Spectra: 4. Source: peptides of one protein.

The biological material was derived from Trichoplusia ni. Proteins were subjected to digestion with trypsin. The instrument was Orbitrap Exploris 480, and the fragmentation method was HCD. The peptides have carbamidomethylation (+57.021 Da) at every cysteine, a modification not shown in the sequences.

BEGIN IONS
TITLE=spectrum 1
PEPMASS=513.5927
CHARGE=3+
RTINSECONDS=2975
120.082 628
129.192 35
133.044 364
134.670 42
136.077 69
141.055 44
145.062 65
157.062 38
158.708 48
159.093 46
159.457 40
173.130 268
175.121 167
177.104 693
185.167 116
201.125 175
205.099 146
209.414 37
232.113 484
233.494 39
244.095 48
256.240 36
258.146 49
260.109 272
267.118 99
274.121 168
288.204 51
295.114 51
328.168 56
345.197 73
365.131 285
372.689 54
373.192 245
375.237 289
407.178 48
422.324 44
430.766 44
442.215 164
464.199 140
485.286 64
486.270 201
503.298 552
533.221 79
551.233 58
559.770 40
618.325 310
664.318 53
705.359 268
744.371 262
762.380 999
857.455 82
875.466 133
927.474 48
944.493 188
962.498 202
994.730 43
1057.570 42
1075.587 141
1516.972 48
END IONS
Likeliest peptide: GFCVISLGSDQSIR (0.99)
Peaks accounted for: 120.082 [Imm-F] | 133.044 [Imm-C(cam)] | 145.062 [internal GS] | 173.130 [internal IS-CO] | 175.121 [y1] | 177.104 [a2] | 201.125 [internal IS] | 205.099 [b2] | 232.113 [internal CV-CO] | 244.095 [internal DQ] | 258.146 [internal SLG] | 260.109 [internal CV] | 288.204 [y2] | 365.131 [b3] | 372.689 [y7-H2O++] | 373.192 [internal CVI] | 375.237 [y3] | 407.178 [internal FCV] | 464.199 [b4] | 485.286 [y4-H2O] | 486.270 [y4-NH3] | 503.298 [y4] | 618.325 [y5] | 664.318 [b6] | 705.359 [y6] | 744.371 [y7-H2O] | 762.380 [y7] | 857.455 [y8-H2O] | 875.466 [y8] | 944.493 [y9-H2O] | 962.498 [y9] | 1057.570 [y10-H2O] | 1075.587 [y10]

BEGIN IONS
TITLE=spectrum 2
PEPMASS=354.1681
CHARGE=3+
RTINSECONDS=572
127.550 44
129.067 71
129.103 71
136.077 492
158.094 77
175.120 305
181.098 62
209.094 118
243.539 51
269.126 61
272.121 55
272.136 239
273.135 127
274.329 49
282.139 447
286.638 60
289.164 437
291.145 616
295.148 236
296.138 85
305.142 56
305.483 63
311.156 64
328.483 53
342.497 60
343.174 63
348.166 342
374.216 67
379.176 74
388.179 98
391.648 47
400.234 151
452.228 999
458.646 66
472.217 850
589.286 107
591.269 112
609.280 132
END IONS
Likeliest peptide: ERADHYNR (0.99)
Peaks accounted for: 136.077 [Imm-Y] | 158.094 [y1-NH3] | 175.120 [y1] | 269.126 [b2-NH3] | 272.136 [y2-NH3] | 286.638 [y4-NH3++] | 289.164 [y2] | 295.148 [y4++] | 296.138 [b5-H2O++] | 305.142 [b5++] | 311.156 [y7+++] | 343.174 [internal RAD] | 348.166 [precursor-H2O+++] | 379.176 [y6-H2O++] | 388.179 [y6++] | 452.228 [y3] | 472.217 [b4] | 589.286 [y4] | 591.269 [b5-H2O] | 609.280 [b5]

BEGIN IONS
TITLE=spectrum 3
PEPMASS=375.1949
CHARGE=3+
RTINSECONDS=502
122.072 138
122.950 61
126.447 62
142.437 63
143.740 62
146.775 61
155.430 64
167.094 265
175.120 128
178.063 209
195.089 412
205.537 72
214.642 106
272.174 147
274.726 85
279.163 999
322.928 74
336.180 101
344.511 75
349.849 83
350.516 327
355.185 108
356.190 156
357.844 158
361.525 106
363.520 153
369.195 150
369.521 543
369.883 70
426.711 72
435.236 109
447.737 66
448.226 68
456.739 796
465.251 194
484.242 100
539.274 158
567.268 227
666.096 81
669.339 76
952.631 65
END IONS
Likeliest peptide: GHSREERPR (0.99)
Peaks accounted for: 167.094 [a2] | 175.120 [y1] | 195.089 [b2] | 214.642 [y3++] | 272.174 [y2] | 279.163 [y4++] | 356.190 [y8+++] | 369.195 [precursor-H2O+++] | 369.521 [precursor-NH3+++] | 426.711 [b7++] | 456.739 [y7-NH3++] | 465.251 [y7++] | 539.274 [a5] | 567.268 [b5] | 669.339 [y5-NH3]

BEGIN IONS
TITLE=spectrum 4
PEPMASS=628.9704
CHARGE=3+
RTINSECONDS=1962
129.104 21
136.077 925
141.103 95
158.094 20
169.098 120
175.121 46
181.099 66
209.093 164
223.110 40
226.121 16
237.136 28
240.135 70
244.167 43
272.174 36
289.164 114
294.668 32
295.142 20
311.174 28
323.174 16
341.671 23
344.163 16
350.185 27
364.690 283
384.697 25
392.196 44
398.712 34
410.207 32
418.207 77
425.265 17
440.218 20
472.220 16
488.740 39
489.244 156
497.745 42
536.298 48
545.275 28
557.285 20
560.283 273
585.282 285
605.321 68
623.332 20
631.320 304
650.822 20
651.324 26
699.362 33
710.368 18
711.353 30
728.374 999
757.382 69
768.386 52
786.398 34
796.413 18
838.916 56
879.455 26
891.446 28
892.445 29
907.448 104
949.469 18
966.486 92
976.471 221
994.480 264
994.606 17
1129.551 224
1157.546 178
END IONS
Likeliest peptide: (pyro)-QPYGRPPQSYPAAAEGGR (0.99)
Peaks accounted for: 136.077 [Imm-Y] | 141.103 [internal PA-CO] | 158.094 [y1-NH3] | 169.098 [internal PA] | 175.121 [y1] | 181.099 [a2] | 209.093 [b2] | 226.121 [internal PQ] | 240.135 [internal PAA] | 289.164 [y3] | 311.174 [internal PAAA] | 323.174 [internal PPQ] | 341.671 [b6++] | 344.163 [a3] | 364.690 [y8++] | 410.207 [internal PPQS] | 418.207 [y4] | 440.218 [internal PAAAE] | 472.220 [y5-NH3] | 488.740 [b9-H2O++] | 489.244 [y5] | 497.745 [b9++] | 557.285 [a5] | 560.283 [y6] | 585.282 [b5] | 631.320 [y7] | 650.822 [y13++] | 651.324 [y13++ iso1] | 710.368 [y8-H2O] | 711.353 [y8-NH3] | 728.374 [y8] | 757.382 [y15++] | 838.916 [y16++] | 879.455 [a8] | 891.446 [y9] | 892.445 [y9 iso1] | 907.448 [b8] | 966.486 [a9] | 976.471 [b9-H2O] | 994.480 [b9] | 1129.551 [a10] | 1157.546 [b10]

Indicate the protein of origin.
Cleavage and polyadenylation specificity factor subunit 6 (LOC113500207, A0A7E5W943).

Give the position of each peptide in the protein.
GFCVISLGSDQSIR (128-141), QPYGRPPQSYPAAAEGGR (462-479), ERADHYNR (674-681), GHSREERPR (682-690).

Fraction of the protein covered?
covered=49; length=745 residues; coverage=7%